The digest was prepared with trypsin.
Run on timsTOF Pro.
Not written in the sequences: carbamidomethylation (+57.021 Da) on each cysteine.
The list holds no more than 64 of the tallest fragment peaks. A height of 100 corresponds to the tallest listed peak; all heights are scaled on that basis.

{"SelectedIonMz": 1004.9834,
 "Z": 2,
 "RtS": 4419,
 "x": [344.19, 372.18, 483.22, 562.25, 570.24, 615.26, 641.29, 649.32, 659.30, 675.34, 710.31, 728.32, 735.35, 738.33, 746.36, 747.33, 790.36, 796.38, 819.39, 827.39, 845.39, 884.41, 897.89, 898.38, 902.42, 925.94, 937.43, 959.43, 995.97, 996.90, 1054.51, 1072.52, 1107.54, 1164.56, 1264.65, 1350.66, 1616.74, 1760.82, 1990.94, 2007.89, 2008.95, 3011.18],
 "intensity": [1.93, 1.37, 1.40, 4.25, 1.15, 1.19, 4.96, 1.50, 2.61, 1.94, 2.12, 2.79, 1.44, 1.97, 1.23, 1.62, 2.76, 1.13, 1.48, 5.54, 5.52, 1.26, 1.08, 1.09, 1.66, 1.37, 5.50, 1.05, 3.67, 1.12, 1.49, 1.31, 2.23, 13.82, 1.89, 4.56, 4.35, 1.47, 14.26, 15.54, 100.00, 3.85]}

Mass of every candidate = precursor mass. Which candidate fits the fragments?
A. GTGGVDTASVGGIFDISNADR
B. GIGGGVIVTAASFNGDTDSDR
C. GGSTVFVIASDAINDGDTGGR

A, GTGGVDTASVGGIFDISNADR. Match counts for b and y ions: 15 for A, 1 for B and 1 for C.

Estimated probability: 0.99
Marked peaks: 344.19 is a5+, 372.18 is b5+, 562.25 is y5+, 570.24 is b7-H2O+, 641.29 is b8-H2O+, 659.30 is b8+, 675.34 is y6+, 728.32 is b9-H2O+, 790.36 is y7+, 819.39 is y16++, 827.39 is b10-H2O+, 845.39 is b10+, 884.41 is b11-H2O+, 902.42 is b11+, 925.94 is y19++, 937.43 is y8+, 959.43 is b12+, 995.97 is parent-H2O++, 1054.51 is b13-H2O+, 1072.52 is b13+, 1107.54 is y10+, 1164.56 is y11+, 1350.66 is y13+, 2008.95 is parent+